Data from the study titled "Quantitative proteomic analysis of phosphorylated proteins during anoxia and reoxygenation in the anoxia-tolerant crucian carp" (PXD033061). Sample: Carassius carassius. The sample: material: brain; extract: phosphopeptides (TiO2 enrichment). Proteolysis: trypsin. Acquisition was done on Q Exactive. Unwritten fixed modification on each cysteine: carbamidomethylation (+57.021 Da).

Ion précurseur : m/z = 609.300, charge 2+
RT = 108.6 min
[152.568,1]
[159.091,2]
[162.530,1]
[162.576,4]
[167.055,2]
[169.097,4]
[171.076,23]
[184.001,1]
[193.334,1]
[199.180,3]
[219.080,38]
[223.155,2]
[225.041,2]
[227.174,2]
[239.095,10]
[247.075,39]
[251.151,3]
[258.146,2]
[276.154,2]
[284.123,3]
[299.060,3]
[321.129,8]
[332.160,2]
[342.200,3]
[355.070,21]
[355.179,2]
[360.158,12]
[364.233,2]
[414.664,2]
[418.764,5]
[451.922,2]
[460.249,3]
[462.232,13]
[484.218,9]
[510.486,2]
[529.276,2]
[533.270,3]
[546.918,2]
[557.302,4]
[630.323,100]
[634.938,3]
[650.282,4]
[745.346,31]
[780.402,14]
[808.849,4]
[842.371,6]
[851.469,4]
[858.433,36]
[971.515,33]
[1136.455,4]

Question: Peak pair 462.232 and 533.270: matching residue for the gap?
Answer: Gap of 71.038 observed, consistent with residue mass 71.037 for alanine (A).

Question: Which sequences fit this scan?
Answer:
* DMLLDPAWEK (confident)

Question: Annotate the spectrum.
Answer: 159.091 = imm W, 169.097 = int. PA, 199.180 = int. LL-CO, 219.080 = a2, 227.174 = int. LL, 247.075 = b2, 258.146 = y2-H2O, 276.154 = y2, 284.123 = int. DPA, 332.160 = a3, 342.200 = int. LLD, 360.158 = b3, 462.232 = y3, 484.218 = int. PAWE, 533.270 = y4, 630.323 = y5, 745.346 = y6, 858.433 = y7, 971.515 = y8

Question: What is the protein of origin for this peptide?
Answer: Alpha-actinin-1-like isoform X1 (LOC113056784, A0A6P6L7G1, Carassius auratus), residues 30 to 39 (shared; other genes: 2).

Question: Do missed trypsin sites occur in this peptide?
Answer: Zero missed sites.